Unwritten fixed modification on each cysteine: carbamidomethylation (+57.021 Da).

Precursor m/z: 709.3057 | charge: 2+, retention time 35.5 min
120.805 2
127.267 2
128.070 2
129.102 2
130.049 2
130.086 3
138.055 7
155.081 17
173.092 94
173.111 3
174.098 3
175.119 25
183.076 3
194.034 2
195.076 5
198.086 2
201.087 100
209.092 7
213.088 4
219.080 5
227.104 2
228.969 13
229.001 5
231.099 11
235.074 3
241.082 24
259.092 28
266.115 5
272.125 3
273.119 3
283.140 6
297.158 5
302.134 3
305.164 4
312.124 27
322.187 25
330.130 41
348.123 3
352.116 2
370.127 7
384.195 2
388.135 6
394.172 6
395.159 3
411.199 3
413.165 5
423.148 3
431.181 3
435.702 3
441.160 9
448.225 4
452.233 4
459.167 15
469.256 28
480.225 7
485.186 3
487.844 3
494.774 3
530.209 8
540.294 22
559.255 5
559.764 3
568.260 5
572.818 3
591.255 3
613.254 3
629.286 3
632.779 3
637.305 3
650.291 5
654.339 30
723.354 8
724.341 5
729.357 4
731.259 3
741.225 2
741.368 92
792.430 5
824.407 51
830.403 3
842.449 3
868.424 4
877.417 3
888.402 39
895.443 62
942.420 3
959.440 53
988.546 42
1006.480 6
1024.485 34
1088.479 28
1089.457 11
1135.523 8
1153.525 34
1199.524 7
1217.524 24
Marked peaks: 201.087 b2, 173.092 a2, 741.368 y6, 895.443 y8-CH4SO, 959.440 y8, 824.407 y7-CH4SO, 330.130 b3, 888.402 y7, 1153.525 y10-CH4SO, 1024.485 y9-CH4SO, 654.339 y5, 1088.479 y9, 259.092 internal EE, 469.256 y3, 322.187 y2, 175.119 y1, 1217.524 y10, 241.082 internal EE-H2O, 540.294 y4, 459.167 b4, 231.099 internal EE-CO, 441.160 b4-H2O, 723.354 y6-H2O, 530.209 b5, 480.225 y8++, 370.127 internal EEE-H2O, 1199.524 y10-H2O, 388.135 internal EEE, 724.341 y6-NH3, 219.080 internal AM(+15.99), 305.164 y2-NH3, 452.233 y3-NH3, 448.225 y8-CH4SO++, 435.702 y7-H2O++, 348.123 internal EAM(+15.99), 235.074 internal M(+15.99)S, 637.305 y5-NH3, 942.420 y8-NH3, 174.098 a2 iso1, 273.119 internal SNA, 183.076 b2-H2O, 302.134 a3
Peptide call: AEEEAM(+15.99)SNAFFR, probability 99%
Mods: oxidation on M6; Residues whose order the peaks leave open: A1-E2

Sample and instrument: Sample conditions: organism: Metallosphaera javensis; material: whole cells; treatment: none (host monoculture). Enzyme used for proteolysis: trypsin. Instrument: Orbitrap Exploris 480, HCD.